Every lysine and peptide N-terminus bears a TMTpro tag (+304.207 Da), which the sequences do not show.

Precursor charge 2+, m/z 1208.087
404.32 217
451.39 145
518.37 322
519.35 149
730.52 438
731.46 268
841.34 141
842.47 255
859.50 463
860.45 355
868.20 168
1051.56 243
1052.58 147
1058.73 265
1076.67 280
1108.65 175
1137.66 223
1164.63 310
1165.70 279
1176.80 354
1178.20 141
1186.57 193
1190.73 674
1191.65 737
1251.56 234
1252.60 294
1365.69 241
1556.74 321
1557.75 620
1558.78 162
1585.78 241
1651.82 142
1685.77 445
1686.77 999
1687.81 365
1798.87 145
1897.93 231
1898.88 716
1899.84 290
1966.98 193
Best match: VNPDTGYINYDQLEENAR, strong, 90%
Molecular formula: C98[13C]7H160N26[15N]2O37
Monoisotopic mass: 2414.1675 Da
Share of listed intensity explained: 35%
Cleavages seen: 7 of 17
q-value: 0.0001
Organism: Homo sapiens
Neutral mass: 2414.159 Da
Identified fragments:
859.50	y7
1685.77	y14
730.52	b4
518.37	b2
1556.74	b11
1164.63	b8
1165.70	b8 M+1
842.47	y7-NH3
1051.56	b7
1251.56	y10
1897.93	y16
1137.66	y9
404.32	b1
519.35	b2 M+1
1052.58	b7 M+1
841.34	y7-H2O

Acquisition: Organism of origin: Homo sapiens. Sample conditions: strain: HEK293T; material: cultured cells; extract: AHA-labelled newly synthesized proteins, streptavidin enrichment. For digestion, trypsin was used. Measured on Orbitrap Fusion Lumos (CID). Fragment masses are of low resolution, good to about 0.5 m/z.